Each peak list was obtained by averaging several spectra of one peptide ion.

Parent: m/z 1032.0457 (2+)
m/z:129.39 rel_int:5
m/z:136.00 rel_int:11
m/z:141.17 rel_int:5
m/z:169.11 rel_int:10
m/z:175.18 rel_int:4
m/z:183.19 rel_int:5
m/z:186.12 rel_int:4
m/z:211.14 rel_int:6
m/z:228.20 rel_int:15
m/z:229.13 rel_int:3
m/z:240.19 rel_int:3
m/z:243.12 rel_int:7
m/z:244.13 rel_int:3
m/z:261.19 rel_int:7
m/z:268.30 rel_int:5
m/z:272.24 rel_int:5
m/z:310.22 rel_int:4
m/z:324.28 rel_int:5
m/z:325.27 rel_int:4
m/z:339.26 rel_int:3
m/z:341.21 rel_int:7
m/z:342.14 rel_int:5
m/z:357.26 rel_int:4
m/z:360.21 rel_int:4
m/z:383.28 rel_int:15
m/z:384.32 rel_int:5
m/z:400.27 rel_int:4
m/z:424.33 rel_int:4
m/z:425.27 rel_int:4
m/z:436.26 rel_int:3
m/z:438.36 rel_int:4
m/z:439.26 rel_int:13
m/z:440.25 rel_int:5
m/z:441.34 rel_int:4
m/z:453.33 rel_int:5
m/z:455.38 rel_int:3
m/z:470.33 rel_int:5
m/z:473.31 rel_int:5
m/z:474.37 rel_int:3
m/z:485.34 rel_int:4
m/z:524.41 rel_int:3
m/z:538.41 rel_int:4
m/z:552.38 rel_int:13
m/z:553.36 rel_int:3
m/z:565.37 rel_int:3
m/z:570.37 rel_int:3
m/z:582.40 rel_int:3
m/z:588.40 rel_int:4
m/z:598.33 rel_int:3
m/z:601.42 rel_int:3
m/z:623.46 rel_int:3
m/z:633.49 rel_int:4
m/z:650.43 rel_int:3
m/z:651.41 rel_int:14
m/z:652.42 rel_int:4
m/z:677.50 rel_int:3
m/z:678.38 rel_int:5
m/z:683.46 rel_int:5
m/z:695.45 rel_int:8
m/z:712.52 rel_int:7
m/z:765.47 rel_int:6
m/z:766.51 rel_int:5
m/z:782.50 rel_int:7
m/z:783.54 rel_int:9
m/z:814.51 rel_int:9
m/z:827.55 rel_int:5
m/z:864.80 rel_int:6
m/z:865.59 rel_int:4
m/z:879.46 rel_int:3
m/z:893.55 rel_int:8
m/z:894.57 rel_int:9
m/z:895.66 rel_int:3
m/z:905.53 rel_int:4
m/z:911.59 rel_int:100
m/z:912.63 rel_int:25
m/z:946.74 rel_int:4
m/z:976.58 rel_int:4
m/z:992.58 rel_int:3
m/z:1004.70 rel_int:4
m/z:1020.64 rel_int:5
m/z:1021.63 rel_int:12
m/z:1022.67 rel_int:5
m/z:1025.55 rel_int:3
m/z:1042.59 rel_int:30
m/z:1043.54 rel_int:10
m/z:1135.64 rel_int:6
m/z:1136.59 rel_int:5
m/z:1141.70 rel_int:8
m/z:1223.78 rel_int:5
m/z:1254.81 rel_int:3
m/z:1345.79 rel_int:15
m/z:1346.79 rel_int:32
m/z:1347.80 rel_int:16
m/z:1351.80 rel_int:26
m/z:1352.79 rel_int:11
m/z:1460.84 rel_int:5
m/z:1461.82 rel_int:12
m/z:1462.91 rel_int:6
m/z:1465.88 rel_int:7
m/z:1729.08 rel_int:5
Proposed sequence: LNLEQNPLVMPPEDIVNK
Match confidence: confident, 99%
Other possibilities: nothing close
Mods: none
Chemical formula: C91H151N23O29S
Residues the ladder does not order: L1-N2, N17-K18
What each peak is: {"211.14": "b2-NH3", "228.20": "b2", "243.12": "y2-H2O", "261.19": "y2", "324.28": "b3-NH3", "341.21": "b3", "360.21": "y3", "453.33": "b4-NH3", "455.38": "y4-H2O", "470.33": "b4", "473.31": "y4", "588.40": "y5", "598.33": "b5", "695.45": "b6-NH3", "712.52": "b6", "814.51": "y7", "893.55": "y8-H2O", "894.57": "a8", "905.53": "b8-NH3", "911.59": "y8", "912.63": "y8+i", "1004.70": "b9-NH3", "1021.63": "b9", "1022.67": "b9+i", "1025.55": "y9-NH3", "1042.59": "y9", "1043.54": "y9+i", "1135.64": "b10-NH3", "1136.59": "b10-NH3+i", "1141.70": "y10", "1254.81": "y11", "1346.79": "b12", "1347.80": "b12+i", "1351.80": "y12", "1352.79": "y12+i", "1465.88": "y13"}

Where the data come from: In terms of species, the sample is from Zea mays. Frag. method: HCD. Fragment masses are of low resolution, good to about 0.5 m/z.